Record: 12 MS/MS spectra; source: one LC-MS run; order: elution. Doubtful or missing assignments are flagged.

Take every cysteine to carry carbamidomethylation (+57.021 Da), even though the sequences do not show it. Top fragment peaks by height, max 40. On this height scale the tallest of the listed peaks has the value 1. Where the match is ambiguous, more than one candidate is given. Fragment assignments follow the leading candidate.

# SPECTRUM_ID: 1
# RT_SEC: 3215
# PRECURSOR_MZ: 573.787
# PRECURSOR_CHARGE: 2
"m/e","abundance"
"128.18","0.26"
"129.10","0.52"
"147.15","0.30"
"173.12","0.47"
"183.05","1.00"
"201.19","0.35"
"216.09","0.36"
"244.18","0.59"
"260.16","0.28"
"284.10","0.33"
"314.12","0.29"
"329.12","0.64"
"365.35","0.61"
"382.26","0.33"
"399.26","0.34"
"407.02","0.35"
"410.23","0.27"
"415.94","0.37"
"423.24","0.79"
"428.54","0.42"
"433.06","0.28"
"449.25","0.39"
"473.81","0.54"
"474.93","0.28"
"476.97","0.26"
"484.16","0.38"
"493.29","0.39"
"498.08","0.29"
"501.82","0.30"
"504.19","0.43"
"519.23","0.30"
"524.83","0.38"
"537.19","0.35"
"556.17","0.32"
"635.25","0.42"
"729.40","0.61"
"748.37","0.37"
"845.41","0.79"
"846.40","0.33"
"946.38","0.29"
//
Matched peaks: 129.10 y1-H2O; 147.15 y1; 173.12 a2; 183.05 b2-H2O; 201.19 b2; 244.18 y2; 284.10 b3-H2O; 399.26 b4; 423.24 y7++; 473.81 y8++; 498.08 y4; 524.83 precursor-H3PO4++; 635.25 y5; 748.37 y6; 845.41 y7; 846.40 y7 iso1; 946.38 y8
Candidate sequences:
  VTTPLHSS(ph)PK, fair, 75%
  VTTPLHS(ph)SPK, speculative, 20%
These differ only in where the modification sits.
Measured neutral mass: 1145.559 Da

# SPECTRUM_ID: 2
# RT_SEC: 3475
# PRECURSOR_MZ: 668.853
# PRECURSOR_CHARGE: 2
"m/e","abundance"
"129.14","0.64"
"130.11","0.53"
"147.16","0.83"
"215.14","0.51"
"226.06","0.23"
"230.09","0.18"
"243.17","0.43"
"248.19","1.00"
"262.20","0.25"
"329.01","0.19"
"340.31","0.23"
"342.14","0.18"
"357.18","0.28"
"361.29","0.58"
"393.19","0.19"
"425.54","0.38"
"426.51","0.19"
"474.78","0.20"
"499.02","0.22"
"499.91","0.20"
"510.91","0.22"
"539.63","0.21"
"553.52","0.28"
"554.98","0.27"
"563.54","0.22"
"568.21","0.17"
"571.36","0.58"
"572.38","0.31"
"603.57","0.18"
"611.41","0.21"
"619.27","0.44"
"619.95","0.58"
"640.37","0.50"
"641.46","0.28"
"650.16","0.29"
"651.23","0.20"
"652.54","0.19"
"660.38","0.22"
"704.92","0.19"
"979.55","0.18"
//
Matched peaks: 129.14 y1-H2O; 147.16 y1; 215.14 a2; 230.09 y2-H2O; 243.17 b2; 248.19 y2; 340.31 b3-NH3; 357.18 b3; 361.29 y3; 499.02 y9-H3PO4++; 563.54 y10-H3PO4++; 571.36 y5; 619.95 precursor-H3PO4++; 640.37 y6-H3PO4
Candidate sequences:
  LENNKS(ph)PILTK, firm, 99%
Matched intensity: 52%; Measured neutral mass: 1335.691 Da; Order not shown by the fragments: L1-E2, N4-S6, P7-I8

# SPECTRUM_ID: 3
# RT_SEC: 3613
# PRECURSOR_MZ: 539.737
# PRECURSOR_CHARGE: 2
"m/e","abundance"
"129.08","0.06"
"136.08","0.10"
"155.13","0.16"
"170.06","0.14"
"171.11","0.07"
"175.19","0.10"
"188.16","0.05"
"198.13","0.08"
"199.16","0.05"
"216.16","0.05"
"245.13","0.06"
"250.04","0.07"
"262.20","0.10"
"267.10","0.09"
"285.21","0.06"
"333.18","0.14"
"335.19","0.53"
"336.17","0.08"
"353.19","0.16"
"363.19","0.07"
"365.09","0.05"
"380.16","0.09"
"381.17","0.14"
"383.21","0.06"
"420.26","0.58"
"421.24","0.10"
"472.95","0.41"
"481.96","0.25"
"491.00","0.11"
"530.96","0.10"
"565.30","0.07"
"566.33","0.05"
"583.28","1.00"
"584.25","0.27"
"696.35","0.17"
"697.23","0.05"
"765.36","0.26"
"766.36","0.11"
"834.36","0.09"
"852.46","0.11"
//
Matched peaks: 136.08 Imm-Y; 175.19 y1; 188.16 a2; 198.13 b2-H2O; 216.16 b2; 245.13 y2-NH3; 262.20 y2; 285.21 b3-H3PO4; 333.18 y3; 365.09 b3-H2O; 420.26 y4; 421.24 y4 iso1; 491.00 precursor-H3PO4++; 530.96 precursor-H2O++; 565.30 y5-H2O; 583.28 y5; 584.25 y5 iso1; 696.35 y6; 697.23 y6 iso1; 765.36 y7-H3PO4; 766.36 y7-H3PO4 iso1; 852.46 y8-H3PO4
Candidate sequences:
  QSS(ph)IYSASR, fair, 80%
  QS(ph)SIYSASR, speculative, 15%
These differ only in where the modification sits.
Measured neutral mass: 1077.459 Da

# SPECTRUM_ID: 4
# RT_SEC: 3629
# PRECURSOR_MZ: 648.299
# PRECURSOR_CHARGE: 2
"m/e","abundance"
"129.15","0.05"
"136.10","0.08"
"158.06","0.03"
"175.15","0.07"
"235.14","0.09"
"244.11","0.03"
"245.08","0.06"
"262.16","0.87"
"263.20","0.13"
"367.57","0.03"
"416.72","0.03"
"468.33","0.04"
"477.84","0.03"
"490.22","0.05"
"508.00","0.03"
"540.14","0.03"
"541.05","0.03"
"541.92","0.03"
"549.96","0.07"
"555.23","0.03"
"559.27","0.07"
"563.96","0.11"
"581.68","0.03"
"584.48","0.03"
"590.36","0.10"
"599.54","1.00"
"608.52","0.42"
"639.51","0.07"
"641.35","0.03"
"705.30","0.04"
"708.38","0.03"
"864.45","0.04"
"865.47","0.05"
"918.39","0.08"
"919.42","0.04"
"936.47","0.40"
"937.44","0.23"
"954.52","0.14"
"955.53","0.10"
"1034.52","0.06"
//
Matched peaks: 136.10 Imm-Y; 158.06 y1-NH3; 175.15 y1; 235.14 a2; 244.11 y2-H2O; 262.16 y2; 263.20 b2; 468.33 y8-H3PO4++; 490.22 b4; 540.14 y4; 549.96 y9-H3PO4++; 559.27 b5-H3PO4; 599.54 precursor-H3PO4++; 708.38 y6-H3PO4; 864.45 y7-H3PO4; 919.42 b7; 936.47 b8-H3PO4; 937.44 b8-H3PO4 iso1; 1034.52 b8
Candidate sequences:
  VYARS(ph)VYDSR, firm, 99%
Matched intensity: 69%; Measured neutral mass: 1294.583 Da; Order not shown by the fragments: V1-Y2, A3-R4, S5-V6

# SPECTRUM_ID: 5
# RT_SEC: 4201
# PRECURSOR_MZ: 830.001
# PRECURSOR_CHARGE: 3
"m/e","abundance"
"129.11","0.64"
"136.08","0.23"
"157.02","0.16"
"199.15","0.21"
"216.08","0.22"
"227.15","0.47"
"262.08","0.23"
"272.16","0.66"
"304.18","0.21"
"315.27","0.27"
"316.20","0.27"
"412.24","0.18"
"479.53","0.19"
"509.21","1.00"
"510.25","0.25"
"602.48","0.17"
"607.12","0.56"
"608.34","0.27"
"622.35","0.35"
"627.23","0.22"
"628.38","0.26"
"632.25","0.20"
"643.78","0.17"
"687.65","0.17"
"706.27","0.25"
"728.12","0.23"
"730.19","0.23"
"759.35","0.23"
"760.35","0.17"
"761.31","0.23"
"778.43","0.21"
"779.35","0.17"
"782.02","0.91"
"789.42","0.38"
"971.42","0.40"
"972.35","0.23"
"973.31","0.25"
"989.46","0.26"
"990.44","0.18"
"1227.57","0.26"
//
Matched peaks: 157.02 y1-H2O; 272.16 y2; 304.18 a3 or y5++; 412.24 y4-H3PO4; 509.21 y5-H3PO4; 607.12 y5; 622.35 y6-H3PO4; 627.23 b6; 628.38 y11-H2O++; 643.78 b13++; 728.12 b7; 789.42 y7-H3PO4; 971.42 b10-H2O; 972.35 b10-H2O iso1; 989.46 b10
Candidate sequences:
  SDESAHTSSSPEANNSS(ph)LPAS(ph)PR, tentative, 60%
  SDESAHTSSSPEANNS(ph)SLPAS(ph)PR, speculative, 35%
These differ only in where the modification sits.
Measured neutral mass: 2486.981 Da

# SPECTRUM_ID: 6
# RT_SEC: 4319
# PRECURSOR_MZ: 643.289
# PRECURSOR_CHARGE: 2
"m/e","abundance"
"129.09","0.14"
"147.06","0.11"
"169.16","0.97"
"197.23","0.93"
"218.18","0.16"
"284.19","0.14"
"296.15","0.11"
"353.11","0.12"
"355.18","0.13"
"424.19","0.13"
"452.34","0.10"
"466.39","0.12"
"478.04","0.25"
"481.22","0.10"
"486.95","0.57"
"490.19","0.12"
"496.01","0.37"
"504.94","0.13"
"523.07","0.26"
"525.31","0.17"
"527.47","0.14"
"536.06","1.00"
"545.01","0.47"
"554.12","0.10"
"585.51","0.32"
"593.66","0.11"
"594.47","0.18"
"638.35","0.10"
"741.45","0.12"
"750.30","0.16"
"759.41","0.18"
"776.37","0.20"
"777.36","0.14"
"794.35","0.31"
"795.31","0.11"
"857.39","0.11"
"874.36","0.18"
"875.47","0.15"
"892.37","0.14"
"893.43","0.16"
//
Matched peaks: 129.09 y1-H2O; 147.06 y1; 169.16 a2; 197.23 b2; 218.18 y2; 296.15 b3; 355.18 y3; 424.19 y4-H3PO4; 452.34 b5-H3PO4; 496.01 y8++; 525.31 y5-H3PO4; 545.01 y10-H3PO4++ or y9++; 594.47 precursor-H3PO4++; 638.35 y6-H3PO4; 892.37 y8-H3PO4
Candidate sequences:
  VPVS(ph)SITS(ph)HAK, tentative, 55%
  VPVSS(ph)ITS(ph)HAK, speculative, 30%
  VPVS(ph)SIT(ph)SHAK, speculative, 10%
These differ only in where the modification sits.
Measured neutral mass: 1284.563 Da

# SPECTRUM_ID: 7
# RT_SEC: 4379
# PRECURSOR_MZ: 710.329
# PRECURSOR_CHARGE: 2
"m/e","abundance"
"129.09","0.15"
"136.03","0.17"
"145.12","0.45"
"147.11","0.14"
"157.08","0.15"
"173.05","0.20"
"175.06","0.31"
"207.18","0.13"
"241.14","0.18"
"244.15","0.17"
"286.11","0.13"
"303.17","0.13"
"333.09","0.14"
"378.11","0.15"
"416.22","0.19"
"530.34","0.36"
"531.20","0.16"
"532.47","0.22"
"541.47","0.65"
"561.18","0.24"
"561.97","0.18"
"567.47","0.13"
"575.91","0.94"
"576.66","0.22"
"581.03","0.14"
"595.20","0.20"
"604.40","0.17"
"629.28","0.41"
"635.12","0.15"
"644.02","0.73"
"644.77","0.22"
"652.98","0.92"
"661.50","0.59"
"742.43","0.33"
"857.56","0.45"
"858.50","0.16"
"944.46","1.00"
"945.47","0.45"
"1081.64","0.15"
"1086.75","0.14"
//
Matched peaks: 157.08 y1-H2O; 175.06 y1; 241.14 b3-H3PO4; 286.11 y2-NH3; 303.17 y2; 378.11 b4-H3PO4; 416.22 y3; 530.34 y4; 531.20 y4 iso1; 532.47 y9-H2O++; 541.47 y9++; 575.91 y10-H3PO4++; 604.40 y11-H3PO4++; 629.28 y5; 661.50 precursor-H3PO4++; 742.43 y6; 857.56 y7; 858.50 y7 iso1; 944.46 y8; 945.47 y8 iso1; 1081.64 y9
Candidate sequences:
  NGS(ph)HSDLVNLQR, firm, 98%
Matched intensity: 60%; Measured neutral mass: 1418.643 Da; Order not shown by the fragments: N1-S3

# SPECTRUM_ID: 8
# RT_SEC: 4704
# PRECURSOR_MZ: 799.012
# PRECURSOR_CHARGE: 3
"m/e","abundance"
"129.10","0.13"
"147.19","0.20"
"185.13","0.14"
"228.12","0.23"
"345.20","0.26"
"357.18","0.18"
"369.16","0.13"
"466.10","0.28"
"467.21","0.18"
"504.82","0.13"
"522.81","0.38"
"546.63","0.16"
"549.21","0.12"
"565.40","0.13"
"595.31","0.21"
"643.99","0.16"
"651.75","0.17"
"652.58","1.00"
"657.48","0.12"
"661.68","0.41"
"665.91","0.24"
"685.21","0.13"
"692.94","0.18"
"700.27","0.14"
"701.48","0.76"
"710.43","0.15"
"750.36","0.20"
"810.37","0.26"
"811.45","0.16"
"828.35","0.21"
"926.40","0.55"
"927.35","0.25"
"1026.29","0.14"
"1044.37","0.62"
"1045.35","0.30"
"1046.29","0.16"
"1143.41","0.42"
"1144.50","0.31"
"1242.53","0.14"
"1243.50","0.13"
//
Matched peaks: 129.10 y1-H2O; 147.19 y1; 185.13 b4++; 345.20 y3; 369.16 b4; 522.81 b10++; 685.21 b7; 700.27 y6; 828.35 y8-H3PO4; 926.40 y8; 927.35 y8 iso1; 1026.29 b10-H2O or b19++; 1044.37 b10; 1045.35 b10 iso1; 1143.41 b11; 1144.50 b11 iso1; 1242.53 b12; 1243.50 b12 iso1
Candidate sequences:
  SGSHSNDEDDVVQVPETSS(ph)PTK, fair, 80%
  SGSHSNDEDDVVQVPETS(ph)SPTK, speculative, 10%
  SGSHSNDEDDVVQVPET(ph)SSPTK, speculative, 5%
These differ only in where the modification sits.
Measured neutral mass: 2394.014 Da

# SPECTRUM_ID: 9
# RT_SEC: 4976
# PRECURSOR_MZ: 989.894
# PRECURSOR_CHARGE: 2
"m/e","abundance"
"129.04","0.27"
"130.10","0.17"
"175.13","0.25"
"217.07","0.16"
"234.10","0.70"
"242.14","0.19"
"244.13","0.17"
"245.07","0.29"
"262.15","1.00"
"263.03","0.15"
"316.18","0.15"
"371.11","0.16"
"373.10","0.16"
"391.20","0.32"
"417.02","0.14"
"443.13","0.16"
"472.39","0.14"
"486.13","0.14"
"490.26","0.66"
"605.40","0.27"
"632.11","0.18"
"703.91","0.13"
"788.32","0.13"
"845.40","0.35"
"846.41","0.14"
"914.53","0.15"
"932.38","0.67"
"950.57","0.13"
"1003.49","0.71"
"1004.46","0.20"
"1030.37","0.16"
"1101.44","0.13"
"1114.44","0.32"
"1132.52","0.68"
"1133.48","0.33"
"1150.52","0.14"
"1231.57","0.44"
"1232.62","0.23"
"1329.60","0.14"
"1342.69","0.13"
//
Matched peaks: 175.13 y1; 234.10 a2; 244.13 b2-H2O or y2-H2O; 245.07 b2-NH3; 262.15 y2 or b2; 373.10 y3-H2O; 391.20 y3; 417.02 b4-NH3; 490.26 y4; 605.40 y5; 632.11 b6-H2O; 788.32 y7-H3PO4; 845.40 y8-H3PO4; 846.41 y8-H3PO4 iso1; 932.38 y9-H3PO4; 1003.49 y10-H3PO4; 1004.46 y10-H3PO4 iso1; 1030.37 y9; 1101.44 y10; 1132.52 y11-H3PO4; 1133.48 y11-H3PO4 iso1; 1231.57 y12-H3PO4; 1232.62 y12-H3PO4 iso1; 1329.60 y12
Candidate sequences:
  NFDGSEVEASGNS(ph)DVESR, fair, 80%
  NFDGSEVEAS(ph)GNSDVESR, speculative, 15%
These differ only in where the modification sits.
Measured neutral mass: 1977.773 Da

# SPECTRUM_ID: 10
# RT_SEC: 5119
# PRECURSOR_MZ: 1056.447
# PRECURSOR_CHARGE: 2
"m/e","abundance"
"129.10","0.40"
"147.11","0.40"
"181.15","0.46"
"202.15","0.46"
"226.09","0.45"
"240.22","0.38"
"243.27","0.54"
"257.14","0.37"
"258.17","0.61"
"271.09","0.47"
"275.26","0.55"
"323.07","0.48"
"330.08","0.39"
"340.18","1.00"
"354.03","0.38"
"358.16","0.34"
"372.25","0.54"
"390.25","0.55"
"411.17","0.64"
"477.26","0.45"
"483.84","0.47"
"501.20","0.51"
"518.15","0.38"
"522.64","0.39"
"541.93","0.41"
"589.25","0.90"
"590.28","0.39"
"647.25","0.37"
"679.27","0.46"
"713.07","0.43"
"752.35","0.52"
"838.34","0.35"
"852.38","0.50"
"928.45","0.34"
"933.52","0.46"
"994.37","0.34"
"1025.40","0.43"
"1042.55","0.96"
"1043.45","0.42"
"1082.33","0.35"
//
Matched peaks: 129.10 y1-H2O; 147.11 y1; 202.15 b2; 271.09 b3-H3PO4; 275.26 y2; 358.16 b4-H3PO4; 390.25 y3; 518.15 y4; 589.25 y5; 590.28 y5 iso1; 752.35 y6; 933.52 b9-H3PO4; 994.37 y8
Candidate sequences:
  SNS(ph)SVTNNFSNQYAQDQK, speculative, 30%
  SNSSVTNNFS(ph)NQYAQDQK, speculative, 25%
  SNSS(ph)VTNNFSNQYAQDQK, speculative, 20%
  SNSSVT(ph)NNFSNQYAQDQK, speculative, 15%
These differ only in where the modification sits.
Measured neutral mass: 2110.879 Da

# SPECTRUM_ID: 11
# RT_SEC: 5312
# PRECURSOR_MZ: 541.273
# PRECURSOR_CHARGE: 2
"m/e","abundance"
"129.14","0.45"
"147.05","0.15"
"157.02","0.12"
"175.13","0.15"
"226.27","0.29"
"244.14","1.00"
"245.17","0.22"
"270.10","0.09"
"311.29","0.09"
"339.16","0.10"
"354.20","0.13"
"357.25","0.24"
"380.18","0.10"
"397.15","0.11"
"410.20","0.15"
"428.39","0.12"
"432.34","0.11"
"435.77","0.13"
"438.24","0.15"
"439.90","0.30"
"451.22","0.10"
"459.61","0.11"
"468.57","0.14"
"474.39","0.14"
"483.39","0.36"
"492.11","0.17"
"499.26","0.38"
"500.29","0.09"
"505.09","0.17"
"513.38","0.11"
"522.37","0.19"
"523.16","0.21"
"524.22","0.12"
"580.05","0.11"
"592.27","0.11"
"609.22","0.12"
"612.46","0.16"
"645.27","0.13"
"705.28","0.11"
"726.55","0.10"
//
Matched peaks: 129.14 y1-H2O; 147.05 y1; 157.02 b2-H3PO4; 244.14 y2; 357.25 y3; 410.20 y4-H2O; 428.39 y4; 499.26 y5; 500.29 y5 iso1; 612.46 y6; 726.55 y7
Candidate sequences:
  SS(ph)TNLAALPK, speculative, 35%
  S(ph)STNLAALPK, speculative, 35%
  SST(ph)NLAALPK, speculative, 30%
These differ only in where the modification sits.
Measured neutral mass: 1080.531 Da

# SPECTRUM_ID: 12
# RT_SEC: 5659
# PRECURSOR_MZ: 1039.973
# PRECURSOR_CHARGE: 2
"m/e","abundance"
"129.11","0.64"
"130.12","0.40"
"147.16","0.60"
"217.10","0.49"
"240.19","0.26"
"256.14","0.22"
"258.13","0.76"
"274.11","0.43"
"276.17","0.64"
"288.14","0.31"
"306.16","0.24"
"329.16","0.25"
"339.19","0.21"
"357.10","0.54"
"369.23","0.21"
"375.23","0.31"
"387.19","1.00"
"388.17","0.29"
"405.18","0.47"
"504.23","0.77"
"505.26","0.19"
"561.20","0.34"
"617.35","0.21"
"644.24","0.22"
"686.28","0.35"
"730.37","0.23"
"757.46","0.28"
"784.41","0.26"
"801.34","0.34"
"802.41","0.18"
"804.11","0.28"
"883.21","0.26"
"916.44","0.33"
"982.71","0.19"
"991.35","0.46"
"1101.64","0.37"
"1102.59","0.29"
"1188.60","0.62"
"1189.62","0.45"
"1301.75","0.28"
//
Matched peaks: 129.11 y1-H2O; 147.16 y1; 217.10 b2; 256.14 b3-H2O; 258.13 y2-H2O; 274.11 b3; 276.17 y2; 357.10 b4-H2O; 375.23 b4; 387.19 y3-H2O; 405.18 y3; 504.23 y4; 505.26 y4 iso1; 561.20 b6-H2O; 617.35 y5; 644.24 y11++; 730.37 y14-H3PO4++; 784.41 y6; 801.34 y7-H3PO4; 802.41 y7-H3PO4 iso1; 804.11 y15-H3PO4++; 883.21 y17-H3PO4++; 916.44 y8-H3PO4; 991.35 precursor-H3PO4++; 1101.64 y10-H3PO4; 1102.59 y10-H3PO4 iso1; 1188.60 y11-H3PO4; 1189.62 y11-H3PO4 iso1; 1301.75 y12-H3PO4
Candidate sequences:
  TDGTFGTLSGKDDS(ph)IVEEK, good, 95%
Matched intensity: 80%; Measured neutral mass: 2077.931 Da; Order not shown by the fragments: T1-D2, F5-L8, S9-D13

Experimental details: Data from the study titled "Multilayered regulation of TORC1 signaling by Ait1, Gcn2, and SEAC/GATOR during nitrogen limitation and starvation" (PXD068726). The sample was obtained from Saccharomyces cerevisiae. The study examines how the TORC1 regulators Ait1, Gcn2 and SEAC/GATOR tune TORC1 signalling in budding yeast as cells shift from glutamine to proline medium and then to complete nitrogen starvation. Phosphoproteomics, with total protein measured from the enrichment flow-through, is compared across mutant strains and nitrogen conditions. The protease used was trypsin. Data were collected on Orbitrap Fusion Lumos. Low-resolution MS/MS; allow 0.5 m/z on fragment masses.